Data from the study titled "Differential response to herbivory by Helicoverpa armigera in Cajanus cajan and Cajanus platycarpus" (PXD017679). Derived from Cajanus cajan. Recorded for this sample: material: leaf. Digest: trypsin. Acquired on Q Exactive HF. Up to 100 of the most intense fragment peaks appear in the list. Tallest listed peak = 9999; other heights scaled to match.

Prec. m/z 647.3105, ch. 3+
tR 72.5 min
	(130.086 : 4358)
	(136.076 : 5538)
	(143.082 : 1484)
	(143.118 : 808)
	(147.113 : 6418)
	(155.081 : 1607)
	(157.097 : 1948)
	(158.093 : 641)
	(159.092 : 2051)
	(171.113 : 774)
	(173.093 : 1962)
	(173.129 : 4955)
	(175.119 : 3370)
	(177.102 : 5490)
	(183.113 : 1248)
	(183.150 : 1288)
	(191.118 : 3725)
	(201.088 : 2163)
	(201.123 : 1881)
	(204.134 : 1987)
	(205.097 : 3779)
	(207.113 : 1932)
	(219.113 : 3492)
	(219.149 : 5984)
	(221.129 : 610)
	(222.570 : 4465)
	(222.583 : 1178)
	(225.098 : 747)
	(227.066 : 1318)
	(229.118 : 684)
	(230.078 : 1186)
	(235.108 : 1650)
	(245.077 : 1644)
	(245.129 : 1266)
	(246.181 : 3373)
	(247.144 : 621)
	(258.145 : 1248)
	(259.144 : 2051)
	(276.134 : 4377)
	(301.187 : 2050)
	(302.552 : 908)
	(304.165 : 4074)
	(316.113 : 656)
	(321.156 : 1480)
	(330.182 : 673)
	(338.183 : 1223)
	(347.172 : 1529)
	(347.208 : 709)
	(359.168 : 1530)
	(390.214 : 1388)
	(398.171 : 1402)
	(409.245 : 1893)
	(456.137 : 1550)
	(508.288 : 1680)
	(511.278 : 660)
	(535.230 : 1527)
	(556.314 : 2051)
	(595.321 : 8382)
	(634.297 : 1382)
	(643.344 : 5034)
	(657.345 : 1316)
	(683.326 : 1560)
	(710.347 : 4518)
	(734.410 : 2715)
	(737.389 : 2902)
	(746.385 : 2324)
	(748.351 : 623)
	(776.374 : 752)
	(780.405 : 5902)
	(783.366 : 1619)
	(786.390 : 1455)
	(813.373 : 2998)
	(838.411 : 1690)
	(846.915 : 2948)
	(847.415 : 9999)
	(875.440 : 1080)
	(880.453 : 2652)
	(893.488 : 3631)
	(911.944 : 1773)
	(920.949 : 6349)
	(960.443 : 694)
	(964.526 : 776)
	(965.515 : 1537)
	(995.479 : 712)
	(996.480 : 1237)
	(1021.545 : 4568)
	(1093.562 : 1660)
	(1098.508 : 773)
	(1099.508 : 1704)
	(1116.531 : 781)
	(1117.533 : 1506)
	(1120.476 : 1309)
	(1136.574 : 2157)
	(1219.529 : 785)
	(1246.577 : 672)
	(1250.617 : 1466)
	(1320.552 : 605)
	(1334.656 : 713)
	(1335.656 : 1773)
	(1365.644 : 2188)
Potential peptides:
  VGFAAEDNDGALHSFYVK: 99%
Modifications: none
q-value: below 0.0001
Precursor neutral mass: 1938.910 Da
Order taken from the database: V1-G2, A5-E6
Peak labels:
ion	m/z
y1	147.11
y6	780.41
imm(Y)	136.08
y5	643.34
y9	1021.55
internal GFA	276.13
y1-NH3	130.09
b3	304.17
y7	893.49
y2	246.18
y12	1365.64
y10	1136.57
y4	556.31
b2	157.10
y3	409.25
y14++	783.37
y12++	683.33
internal GFAA	347.17
internal HSFY	535.23
y11	1250.62
internal SFY	398.17
internal LHS	338.18
y8	964.53
y9++	511.28
internal AED	316.11